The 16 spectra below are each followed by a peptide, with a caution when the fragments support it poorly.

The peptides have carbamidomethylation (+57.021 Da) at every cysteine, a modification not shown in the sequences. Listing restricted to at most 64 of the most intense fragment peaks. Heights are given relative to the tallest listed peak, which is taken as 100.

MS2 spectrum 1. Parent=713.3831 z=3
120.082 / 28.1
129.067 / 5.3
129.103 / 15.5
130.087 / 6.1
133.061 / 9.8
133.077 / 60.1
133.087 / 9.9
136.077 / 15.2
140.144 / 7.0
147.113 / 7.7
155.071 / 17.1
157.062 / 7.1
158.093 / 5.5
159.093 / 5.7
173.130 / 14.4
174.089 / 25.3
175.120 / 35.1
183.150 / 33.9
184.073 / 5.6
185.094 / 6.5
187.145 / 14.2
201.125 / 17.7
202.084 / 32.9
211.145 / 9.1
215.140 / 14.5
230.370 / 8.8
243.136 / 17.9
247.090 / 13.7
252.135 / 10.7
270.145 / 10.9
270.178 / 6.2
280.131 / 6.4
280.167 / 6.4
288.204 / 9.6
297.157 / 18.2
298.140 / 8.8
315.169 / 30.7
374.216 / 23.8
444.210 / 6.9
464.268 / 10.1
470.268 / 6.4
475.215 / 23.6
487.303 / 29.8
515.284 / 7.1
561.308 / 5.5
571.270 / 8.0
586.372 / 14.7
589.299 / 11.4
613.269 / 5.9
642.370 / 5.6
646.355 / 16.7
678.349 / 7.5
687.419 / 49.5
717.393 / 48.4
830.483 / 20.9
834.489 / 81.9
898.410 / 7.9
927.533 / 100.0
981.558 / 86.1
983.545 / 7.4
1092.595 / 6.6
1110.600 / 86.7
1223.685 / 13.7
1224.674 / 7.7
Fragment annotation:
158.093,y1-NH3
175.120,y1
288.204,y2
315.169,y5-NH3++
464.268,y8++
646.355,y5
678.349,b7-H2O
717.393,y6
830.483,y7
898.410,b9
927.533,y8
Proposed peptides:
* EPTPSIASDISLPIATQELR, 90%

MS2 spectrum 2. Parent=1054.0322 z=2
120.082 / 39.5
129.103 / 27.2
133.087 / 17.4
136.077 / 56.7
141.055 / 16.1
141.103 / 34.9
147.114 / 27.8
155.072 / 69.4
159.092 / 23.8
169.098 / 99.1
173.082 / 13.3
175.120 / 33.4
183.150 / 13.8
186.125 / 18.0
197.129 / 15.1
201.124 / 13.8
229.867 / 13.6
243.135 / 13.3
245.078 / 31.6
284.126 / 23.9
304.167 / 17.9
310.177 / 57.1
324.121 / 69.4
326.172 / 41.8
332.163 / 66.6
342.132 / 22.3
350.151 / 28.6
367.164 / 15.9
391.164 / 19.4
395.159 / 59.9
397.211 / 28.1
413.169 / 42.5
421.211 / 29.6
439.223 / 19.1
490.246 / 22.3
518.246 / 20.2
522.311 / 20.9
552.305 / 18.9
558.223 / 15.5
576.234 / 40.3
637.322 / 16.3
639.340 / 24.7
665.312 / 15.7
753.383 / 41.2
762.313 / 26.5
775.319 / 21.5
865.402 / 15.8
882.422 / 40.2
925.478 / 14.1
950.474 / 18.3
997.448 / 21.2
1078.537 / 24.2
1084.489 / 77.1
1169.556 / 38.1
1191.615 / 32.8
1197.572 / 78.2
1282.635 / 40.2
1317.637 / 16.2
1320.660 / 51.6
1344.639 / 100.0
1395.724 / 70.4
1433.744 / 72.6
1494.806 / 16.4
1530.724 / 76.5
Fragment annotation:
175.120,y1
925.478,y7
1169.556,y9
1282.635,y10
1395.724,y11
1494.806,y12
Proposed peptides:
* SEPLDAVLIEDELEELHR, 90%

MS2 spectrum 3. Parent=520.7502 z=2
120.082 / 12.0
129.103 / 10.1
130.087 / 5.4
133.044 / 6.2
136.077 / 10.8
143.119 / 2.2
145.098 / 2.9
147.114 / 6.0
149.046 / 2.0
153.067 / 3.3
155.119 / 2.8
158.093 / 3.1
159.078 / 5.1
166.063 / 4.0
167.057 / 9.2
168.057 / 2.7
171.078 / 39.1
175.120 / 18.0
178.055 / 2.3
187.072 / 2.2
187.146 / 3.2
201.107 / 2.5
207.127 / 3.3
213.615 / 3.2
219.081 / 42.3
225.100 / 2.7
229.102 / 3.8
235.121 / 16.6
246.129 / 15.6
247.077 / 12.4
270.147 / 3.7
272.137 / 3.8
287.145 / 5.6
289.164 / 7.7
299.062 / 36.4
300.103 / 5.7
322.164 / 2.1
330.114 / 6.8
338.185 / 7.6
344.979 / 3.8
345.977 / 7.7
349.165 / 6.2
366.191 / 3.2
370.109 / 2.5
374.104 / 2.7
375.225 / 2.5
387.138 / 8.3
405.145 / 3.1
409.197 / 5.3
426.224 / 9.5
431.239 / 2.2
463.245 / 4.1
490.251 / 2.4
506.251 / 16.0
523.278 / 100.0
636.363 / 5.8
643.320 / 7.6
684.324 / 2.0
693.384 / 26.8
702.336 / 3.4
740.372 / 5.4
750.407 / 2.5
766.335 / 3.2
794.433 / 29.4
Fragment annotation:
158.093,y1-NH3
159.078,int(TG)
175.120,y1
207.127,int(PH-CO)
219.081,a2
235.121,int(PH)
247.077,b2
272.137,y2-NH3
289.164,y2
330.114,b3-H2O
349.165,int(PHN)
387.138,b4-H2O
405.145,b4
409.197,y3-NH3
426.224,y3
463.245,y8++
506.251,y4-NH3
523.278,y4
636.363,y5
693.384,y6
794.433,y7
Proposed peptides:
* DMTGLPHNR, 99%

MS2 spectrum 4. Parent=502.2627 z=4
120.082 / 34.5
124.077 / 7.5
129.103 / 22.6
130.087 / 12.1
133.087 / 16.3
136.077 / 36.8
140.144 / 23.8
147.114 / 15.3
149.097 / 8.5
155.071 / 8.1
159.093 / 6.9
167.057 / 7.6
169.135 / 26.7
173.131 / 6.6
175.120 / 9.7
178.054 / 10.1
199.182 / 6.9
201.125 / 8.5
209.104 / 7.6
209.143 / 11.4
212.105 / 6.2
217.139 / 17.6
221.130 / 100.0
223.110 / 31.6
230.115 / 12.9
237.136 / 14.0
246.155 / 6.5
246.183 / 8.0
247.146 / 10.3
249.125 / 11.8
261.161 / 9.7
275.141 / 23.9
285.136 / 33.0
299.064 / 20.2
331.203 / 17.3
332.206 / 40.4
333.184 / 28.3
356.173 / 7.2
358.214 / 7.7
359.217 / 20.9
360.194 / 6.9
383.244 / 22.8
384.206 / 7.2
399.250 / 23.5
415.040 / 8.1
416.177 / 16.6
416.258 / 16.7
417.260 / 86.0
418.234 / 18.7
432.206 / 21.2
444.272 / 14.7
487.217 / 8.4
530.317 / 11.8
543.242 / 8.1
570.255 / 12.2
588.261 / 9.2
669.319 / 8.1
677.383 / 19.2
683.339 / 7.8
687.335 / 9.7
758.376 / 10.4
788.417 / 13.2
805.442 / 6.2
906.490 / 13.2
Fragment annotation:
120.082,immonium F
129.103,y1-H2O
130.087,y1-NH3
147.114,y1
217.139,a2
246.183,y2
383.244,y3
530.317,y4
677.383,y5
683.339,b6-H2O
788.417,y6-NH3
805.442,y6
906.490,y7
Proposed peptides:
* IMFHATVATQTQFFHVK, 90%

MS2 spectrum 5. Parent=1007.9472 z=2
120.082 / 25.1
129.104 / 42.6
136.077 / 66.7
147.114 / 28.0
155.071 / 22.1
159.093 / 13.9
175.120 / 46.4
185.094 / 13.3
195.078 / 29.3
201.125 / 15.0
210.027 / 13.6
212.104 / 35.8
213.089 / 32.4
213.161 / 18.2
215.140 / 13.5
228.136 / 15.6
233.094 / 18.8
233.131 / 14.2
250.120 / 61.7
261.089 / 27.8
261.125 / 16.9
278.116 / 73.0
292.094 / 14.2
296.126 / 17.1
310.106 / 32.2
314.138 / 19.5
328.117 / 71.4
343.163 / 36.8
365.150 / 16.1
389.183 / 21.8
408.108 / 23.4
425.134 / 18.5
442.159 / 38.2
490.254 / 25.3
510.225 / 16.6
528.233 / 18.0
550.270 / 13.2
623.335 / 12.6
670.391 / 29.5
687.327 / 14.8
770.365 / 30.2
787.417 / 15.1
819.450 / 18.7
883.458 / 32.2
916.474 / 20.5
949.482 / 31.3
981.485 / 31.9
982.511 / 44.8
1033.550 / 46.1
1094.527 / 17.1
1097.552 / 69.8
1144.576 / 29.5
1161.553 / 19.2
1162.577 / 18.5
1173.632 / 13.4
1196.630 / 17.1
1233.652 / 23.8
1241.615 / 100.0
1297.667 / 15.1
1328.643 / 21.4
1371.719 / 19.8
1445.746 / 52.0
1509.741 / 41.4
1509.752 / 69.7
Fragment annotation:
175.120,y1
195.078,b2-NH3
212.104,b2
310.106,b3-NH3
425.134,b4-NH3
442.159,b4
550.270,y4
623.335,y5-CH4SO
687.327,y5
770.365,y6-CH4SO
883.458,y7-CH4SO
1097.552,y9-CH4SO
1161.553,y9
1297.667,y11-CH4SO
1509.752,y13-CH4SO
Proposed peptides:
* NPDDPDTVDVIM(ox)HM(ox)LDR, 90%

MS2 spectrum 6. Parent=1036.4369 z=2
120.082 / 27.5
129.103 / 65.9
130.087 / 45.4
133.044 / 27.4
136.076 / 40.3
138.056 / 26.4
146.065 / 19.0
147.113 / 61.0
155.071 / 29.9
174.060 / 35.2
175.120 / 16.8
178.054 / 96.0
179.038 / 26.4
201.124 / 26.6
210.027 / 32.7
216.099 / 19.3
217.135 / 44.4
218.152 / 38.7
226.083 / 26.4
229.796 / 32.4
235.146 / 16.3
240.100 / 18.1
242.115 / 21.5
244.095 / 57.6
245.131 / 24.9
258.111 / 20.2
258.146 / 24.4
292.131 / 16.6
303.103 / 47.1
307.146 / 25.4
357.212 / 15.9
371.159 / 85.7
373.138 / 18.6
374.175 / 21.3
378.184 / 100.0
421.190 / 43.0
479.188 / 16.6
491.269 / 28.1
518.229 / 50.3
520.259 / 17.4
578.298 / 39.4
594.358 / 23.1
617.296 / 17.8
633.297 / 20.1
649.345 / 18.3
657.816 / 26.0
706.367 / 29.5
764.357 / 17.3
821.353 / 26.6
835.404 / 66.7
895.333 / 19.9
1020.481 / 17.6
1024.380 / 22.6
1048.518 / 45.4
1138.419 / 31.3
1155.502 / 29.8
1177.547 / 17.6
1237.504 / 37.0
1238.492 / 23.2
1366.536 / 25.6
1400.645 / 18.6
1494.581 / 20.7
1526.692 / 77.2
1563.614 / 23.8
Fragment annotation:
129.103,y1-H2O
130.087,y1-NH3
133.044,immonium C(cam)
146.065,a1
147.113,y1
174.060,b1
201.124,y2-NH3
216.099,int(QS)
218.152,y2
226.083,int(EN-H2O)
240.100,int(EQ-H2O)
244.095,int(EN)
258.111,int(EQ)
303.103,b2
373.138,int(ENE)
378.184,y3
491.269,y4
578.298,y5
657.816,y11++
706.367,y6
835.404,y7
895.333,b7
1024.380,b8
1048.518,y9
1138.419,b9
1177.547,y10
1237.504,b10
1366.536,b11
1494.581,b12
1526.692,y13
1563.614,b13-H2O
Proposed peptides:
* (ac)-MENEPDHENVEQSLCAK, 99%

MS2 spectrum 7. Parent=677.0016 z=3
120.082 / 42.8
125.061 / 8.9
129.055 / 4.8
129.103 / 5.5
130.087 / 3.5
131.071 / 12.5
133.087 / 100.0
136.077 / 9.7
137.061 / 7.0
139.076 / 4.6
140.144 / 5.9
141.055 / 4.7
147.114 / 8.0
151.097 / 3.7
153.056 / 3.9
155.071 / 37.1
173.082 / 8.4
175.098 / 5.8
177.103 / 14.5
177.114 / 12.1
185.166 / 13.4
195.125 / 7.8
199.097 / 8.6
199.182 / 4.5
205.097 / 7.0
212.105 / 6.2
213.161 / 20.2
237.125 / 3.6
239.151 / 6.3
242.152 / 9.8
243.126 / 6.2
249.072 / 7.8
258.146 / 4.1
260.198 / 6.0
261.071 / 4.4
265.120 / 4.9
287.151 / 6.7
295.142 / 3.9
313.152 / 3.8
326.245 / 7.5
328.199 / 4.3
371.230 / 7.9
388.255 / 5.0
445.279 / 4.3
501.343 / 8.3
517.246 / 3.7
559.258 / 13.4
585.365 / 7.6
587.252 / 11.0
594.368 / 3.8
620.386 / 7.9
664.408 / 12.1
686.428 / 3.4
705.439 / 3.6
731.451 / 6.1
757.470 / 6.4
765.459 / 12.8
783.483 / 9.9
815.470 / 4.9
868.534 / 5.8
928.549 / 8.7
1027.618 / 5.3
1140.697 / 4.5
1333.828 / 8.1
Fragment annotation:
120.082,immonium F
129.103,y1-H2O
130.087,y1-NH3
136.077,immonium Y
147.114,y1
177.103,a2
205.097,b2
260.198,y2
295.142,int(PNT-H2O)
313.152,int(PNT)
371.230,y3-NH3
388.255,y3
501.343,y4
664.408,y5
765.459,y6
Proposed peptides:
* GFFDPNTEENLTYLQLK, 90%

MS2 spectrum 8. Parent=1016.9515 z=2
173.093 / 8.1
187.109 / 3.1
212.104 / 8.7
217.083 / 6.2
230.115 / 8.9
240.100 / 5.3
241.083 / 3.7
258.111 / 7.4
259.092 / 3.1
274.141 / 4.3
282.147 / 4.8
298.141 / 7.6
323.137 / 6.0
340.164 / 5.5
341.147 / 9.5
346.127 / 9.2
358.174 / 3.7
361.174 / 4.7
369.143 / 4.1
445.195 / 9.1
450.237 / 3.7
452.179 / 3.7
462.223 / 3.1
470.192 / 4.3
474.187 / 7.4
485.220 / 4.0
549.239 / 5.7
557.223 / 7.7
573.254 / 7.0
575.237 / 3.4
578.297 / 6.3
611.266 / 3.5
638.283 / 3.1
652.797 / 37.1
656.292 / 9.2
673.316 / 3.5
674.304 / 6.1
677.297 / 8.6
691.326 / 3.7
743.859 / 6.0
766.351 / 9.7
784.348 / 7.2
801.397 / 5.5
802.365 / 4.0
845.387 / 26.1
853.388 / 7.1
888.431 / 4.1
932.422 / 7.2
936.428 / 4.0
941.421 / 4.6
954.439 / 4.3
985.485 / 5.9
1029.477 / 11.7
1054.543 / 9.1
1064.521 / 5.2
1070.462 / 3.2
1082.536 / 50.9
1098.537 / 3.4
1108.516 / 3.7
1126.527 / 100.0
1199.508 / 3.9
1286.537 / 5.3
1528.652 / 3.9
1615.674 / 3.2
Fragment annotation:
241.083,b2-H2O
259.092,b2
346.127,b3
474.187,b5
932.422,y8
1528.652,b14
Proposed peptides:
* EESGAAEWQLDQPSWSGR, 90%

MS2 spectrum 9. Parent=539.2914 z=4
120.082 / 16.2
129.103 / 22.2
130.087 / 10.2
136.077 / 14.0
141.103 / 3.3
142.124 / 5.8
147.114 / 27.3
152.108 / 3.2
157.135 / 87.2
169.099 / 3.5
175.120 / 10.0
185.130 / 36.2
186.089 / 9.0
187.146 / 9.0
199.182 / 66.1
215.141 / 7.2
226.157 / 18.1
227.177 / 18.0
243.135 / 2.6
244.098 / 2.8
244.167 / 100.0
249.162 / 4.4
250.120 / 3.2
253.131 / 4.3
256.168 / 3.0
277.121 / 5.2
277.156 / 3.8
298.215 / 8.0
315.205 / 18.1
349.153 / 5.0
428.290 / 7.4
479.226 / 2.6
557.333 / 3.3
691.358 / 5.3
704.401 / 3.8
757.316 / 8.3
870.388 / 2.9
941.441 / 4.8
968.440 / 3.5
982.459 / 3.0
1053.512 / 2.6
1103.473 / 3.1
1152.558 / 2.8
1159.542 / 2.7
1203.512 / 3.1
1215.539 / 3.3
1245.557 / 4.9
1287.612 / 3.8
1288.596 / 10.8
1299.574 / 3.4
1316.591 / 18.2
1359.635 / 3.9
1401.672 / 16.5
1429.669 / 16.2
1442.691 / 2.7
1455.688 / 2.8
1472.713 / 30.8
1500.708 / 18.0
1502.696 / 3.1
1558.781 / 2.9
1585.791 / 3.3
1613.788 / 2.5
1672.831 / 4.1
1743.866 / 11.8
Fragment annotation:
129.103,y1-H2O
130.087,y1-NH3
136.077,immonium Y
147.114,y1
199.182,a2
227.177,b2
298.215,b3
1672.831,y12
Proposed peptides:
* LLAALERRHWLNSYM(ox)HK, 90%

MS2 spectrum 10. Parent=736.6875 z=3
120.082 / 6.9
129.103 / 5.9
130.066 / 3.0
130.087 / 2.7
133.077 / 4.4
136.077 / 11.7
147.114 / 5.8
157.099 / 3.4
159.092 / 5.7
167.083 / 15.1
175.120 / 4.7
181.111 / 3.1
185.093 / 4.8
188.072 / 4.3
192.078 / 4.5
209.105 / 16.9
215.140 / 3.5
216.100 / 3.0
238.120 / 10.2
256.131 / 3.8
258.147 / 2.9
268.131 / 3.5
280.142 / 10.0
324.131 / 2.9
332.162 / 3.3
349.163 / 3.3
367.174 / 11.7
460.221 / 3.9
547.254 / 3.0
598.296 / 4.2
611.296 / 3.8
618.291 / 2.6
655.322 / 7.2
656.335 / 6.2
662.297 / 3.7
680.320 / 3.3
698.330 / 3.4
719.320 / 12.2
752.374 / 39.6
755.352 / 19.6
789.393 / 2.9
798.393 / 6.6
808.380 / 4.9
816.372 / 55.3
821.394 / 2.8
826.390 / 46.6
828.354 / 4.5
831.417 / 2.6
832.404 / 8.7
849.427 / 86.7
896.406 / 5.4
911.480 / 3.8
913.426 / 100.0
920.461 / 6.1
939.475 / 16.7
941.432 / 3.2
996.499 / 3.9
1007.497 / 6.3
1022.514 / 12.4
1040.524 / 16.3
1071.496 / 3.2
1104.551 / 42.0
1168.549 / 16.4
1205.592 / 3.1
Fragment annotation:
120.082,immonium F
157.099,int(SP-CO)
167.083,int(SP-H2O)
175.120,y1
181.111,a2
185.093,int(SP)
209.105,b2
215.140,int(LT)
216.100,int(SGA)
238.120,int(ASP-H2O)
256.131,int(ASP)
280.142,b3
332.162,int(SPF)
349.163,b4-H2O
367.174,b4
460.221,int(PFSGA)
598.296,y5-CH4SO
611.296,b6
655.322,y6-CH4SO
662.297,y5
680.320,b7-H2O
698.330,b7
719.320,y6
752.374,y7-CH4SO
755.352,b8
798.393,a9
808.380,b9-H2O
816.372,y7
826.390,b9
849.427,y8-CH4SO
896.406,y8-NH3
911.480,a10
913.426,y8
920.461,y9-CH4SO
939.475,b10
1007.497,y10-CH4SO
1022.514,b11-H2O
1040.524,b11
1071.496,y10
1104.551,y11-CH4SO
1168.549,y11
1205.592,y12-CH4SO
Proposed peptides:
* AHASPFSGALTPSAPPGPEM(ox)NR, 99%

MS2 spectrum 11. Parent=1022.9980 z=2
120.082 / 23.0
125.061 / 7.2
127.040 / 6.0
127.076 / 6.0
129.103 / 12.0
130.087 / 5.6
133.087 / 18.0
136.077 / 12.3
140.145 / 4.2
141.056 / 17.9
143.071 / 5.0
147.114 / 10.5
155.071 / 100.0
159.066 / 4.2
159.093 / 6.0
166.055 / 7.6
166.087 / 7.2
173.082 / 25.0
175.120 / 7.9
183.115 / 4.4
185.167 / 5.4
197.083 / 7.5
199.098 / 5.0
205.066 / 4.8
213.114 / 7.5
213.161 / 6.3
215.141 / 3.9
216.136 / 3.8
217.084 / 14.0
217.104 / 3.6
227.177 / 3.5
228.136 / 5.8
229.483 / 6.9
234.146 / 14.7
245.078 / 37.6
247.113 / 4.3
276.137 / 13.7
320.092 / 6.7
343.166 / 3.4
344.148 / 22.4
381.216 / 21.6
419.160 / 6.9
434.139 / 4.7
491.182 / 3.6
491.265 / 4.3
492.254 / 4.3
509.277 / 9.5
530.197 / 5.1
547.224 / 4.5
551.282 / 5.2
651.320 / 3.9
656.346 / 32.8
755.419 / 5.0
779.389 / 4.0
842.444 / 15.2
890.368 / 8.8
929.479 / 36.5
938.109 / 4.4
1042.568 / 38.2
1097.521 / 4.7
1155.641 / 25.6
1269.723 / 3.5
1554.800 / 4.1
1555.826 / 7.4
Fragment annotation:
120.082,immonium F
129.103,y1-H2O
130.087,y1-NH3
147.114,y1
205.066,int(M(ox)G)
216.136,y2-H2O
217.084,a2
227.177,int(LL)
228.136,int(NL)
234.146,y2
245.078,b2
247.113,int(VM(ox))
276.137,int(FQ)
320.092,int(M(ox)GD)
343.166,int(DNL)
344.148,b3
381.216,y3
419.160,int(VM(ox)GD)
434.139,int(M(ox)GDN)
491.182,b4
491.265,y4-H2O
492.254,y4-NH3
509.277,y4
530.197,b5-H2O
656.346,y5
755.419,y6
842.444,y7
890.368,b8
929.479,y8
1042.568,y9
1155.641,y10
Proposed peptides:
* DEVM(ox)GDNLLLSSVFQFSK, 99%

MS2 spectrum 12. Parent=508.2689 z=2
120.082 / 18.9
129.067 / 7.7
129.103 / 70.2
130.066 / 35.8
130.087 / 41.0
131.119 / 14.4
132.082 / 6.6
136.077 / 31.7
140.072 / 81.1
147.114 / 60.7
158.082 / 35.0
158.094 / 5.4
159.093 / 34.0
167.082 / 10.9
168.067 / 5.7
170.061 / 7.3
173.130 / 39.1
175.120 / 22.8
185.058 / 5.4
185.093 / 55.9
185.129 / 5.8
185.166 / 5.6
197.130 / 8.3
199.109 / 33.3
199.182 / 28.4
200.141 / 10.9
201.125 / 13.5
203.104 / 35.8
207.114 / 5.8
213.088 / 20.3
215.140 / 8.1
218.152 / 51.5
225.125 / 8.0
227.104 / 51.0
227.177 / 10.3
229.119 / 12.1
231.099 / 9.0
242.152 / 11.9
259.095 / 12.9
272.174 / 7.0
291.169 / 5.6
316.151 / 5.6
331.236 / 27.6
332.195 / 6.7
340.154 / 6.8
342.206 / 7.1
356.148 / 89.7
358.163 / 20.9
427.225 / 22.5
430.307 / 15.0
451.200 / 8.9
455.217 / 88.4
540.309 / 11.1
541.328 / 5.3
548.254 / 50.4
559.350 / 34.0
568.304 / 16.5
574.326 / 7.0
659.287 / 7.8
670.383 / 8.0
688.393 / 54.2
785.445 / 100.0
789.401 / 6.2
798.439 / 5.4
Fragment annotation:
129.103,y1-H2O
130.087,y1-NH3
147.114,y1
200.141,y2-H2O
201.125,y2-NH3
203.104,a2
213.088,b2-H2O
218.152,y2
231.099,b2
331.236,y3
340.154,int(EEV-H2O)
342.206,int(EVI)
356.148,int(PEE)
358.163,int(EEV)
430.307,y4
455.217,int(PEEV)
559.350,y5
568.304,int(PEEVI)
670.383,y6-H2O
688.393,y6
785.445,y7
Proposed peptides:
* ETPEEVIAK, 99%

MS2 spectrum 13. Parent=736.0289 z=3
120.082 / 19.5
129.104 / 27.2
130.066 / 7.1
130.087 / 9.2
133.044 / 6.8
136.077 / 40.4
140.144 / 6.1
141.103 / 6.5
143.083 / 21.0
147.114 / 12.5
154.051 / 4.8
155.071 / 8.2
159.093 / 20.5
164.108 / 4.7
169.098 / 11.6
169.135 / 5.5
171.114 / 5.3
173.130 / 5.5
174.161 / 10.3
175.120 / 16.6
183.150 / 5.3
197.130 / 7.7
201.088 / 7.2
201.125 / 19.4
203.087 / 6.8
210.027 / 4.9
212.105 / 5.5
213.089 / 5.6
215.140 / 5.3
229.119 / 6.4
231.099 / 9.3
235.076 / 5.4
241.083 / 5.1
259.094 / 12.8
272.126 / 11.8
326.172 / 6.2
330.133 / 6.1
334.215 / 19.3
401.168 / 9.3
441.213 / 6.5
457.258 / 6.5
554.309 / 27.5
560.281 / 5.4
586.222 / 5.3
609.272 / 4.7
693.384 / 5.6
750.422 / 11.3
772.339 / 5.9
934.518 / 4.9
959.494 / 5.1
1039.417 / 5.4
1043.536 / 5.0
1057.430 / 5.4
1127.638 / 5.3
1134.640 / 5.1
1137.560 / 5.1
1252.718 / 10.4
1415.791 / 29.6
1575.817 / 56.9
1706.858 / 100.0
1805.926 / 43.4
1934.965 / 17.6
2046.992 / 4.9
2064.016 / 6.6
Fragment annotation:
133.044,immonium C(cam)
136.077,immonium Y
143.083,b2
173.130,int(SL-CO)
175.120,y1
201.088,int(AE)
201.125,int(SL)
229.119,int(EV)
231.099,int(EE-CO)
241.083,int(EE-H2O)
259.094,int(EE)
272.126,b3
330.133,int(AEE)
401.168,b4
457.258,y4
554.309,y5
693.384,y6-NH3
1134.640,y10-NH3
1252.718,y11
1415.791,y12
1575.817,y13
1706.858,y14
1805.926,y15
1934.965,y16
2046.992,y17-NH3
2064.016,y17
Proposed peptides:
* AAEEVMCYTSLQLRPPQGR, 99%

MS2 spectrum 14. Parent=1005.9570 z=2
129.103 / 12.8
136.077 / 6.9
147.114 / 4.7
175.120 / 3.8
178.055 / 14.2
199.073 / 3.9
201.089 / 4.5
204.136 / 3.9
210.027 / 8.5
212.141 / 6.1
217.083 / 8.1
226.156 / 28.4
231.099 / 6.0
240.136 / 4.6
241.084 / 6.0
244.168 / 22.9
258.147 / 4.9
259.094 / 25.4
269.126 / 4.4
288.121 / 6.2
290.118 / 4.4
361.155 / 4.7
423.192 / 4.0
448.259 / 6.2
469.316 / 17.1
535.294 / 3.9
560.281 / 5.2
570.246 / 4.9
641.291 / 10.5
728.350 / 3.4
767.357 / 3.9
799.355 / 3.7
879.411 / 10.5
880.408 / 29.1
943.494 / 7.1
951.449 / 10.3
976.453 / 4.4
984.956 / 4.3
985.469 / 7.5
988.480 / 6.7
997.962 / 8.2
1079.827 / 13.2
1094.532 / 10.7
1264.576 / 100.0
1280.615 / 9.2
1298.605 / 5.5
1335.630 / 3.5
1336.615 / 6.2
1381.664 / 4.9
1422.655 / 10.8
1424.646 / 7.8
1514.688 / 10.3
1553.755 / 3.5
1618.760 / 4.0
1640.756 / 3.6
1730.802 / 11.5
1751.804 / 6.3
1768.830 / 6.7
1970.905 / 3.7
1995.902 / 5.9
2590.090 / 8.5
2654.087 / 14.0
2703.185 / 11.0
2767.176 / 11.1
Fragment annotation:
136.077,immonium Y
175.120,y1
799.355,y7
1514.688,y13
Proposed peptides:
* (ac)-SNPRSLEEEKYDMSGAR, 60%
* anything else, 40%

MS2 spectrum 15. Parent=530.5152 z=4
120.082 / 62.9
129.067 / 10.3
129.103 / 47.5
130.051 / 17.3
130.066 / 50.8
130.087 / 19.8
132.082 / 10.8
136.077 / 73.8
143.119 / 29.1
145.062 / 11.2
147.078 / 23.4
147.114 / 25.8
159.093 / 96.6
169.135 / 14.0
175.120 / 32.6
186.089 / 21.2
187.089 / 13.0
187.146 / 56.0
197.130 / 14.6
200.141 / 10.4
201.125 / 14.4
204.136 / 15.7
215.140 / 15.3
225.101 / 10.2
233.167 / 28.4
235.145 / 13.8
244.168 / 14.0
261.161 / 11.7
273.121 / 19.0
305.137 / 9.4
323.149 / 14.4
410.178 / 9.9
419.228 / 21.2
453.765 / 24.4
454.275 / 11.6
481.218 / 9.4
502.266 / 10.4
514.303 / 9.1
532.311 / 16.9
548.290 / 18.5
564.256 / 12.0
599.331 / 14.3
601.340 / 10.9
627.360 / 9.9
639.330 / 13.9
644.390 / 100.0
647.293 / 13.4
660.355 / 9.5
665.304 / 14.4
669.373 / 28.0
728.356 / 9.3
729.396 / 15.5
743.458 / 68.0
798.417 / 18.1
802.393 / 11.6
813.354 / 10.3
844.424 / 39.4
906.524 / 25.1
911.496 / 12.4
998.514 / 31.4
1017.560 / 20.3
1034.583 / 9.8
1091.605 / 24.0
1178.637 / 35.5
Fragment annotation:
129.103,y1-H2O
130.087,y1-NH3
136.077,immonium Y
143.119,a2
147.114,y1
244.168,y2
502.266,y5
548.290,y10++
639.330,y6
660.355,b7
802.393,y7
998.514,y9
Proposed peptides:
* GLAHPPSYSNPPVYHGNSPK, 90%

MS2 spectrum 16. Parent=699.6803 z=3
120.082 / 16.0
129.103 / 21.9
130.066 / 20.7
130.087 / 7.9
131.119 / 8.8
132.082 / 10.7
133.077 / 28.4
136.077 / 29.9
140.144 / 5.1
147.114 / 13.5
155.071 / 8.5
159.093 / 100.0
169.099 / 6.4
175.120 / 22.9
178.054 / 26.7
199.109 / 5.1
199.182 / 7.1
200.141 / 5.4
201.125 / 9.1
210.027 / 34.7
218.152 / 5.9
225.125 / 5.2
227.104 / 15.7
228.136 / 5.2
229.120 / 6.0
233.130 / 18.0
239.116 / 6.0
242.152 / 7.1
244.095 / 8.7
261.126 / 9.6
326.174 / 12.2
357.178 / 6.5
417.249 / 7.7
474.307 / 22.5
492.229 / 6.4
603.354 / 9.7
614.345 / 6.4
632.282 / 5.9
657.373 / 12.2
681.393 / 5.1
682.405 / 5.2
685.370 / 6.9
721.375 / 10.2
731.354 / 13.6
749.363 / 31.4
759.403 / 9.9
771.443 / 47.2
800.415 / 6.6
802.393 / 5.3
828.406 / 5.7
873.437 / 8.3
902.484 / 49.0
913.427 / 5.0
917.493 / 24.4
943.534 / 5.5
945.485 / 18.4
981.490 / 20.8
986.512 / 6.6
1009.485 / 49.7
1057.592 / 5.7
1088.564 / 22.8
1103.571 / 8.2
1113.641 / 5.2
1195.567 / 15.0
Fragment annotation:
136.077,immonium Y
159.093,immonium W
169.099,int(AP)
175.120,y1
199.109,int(TP)
201.125,int(VT)
227.104,int(PE)
229.120,int(EV)
233.130,int(PY-CO)
261.126,int(PY)
326.174,int(PEV)
474.307,y4
492.229,b4
603.354,y5
685.370,b7-CH4SO
721.375,a7
731.354,b7-H2O
749.363,b7
771.443,y7
828.406,b8-H2O
902.484,y8
945.485,b9-CH4SO
981.490,a9
1009.485,b9
1088.564,y9
1195.567,b10
Proposed peptides:
* RSTM(ox)VGTPYWMAPEVVTR, 90%

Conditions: Origin (species): Homo sapiens. Enzymatic digestion was performed using trypsin. Tandem mass spectra were obtained on Q Exactive. Where isotope peaks gave a fragment's charge, it was converted to its singly charged m/z.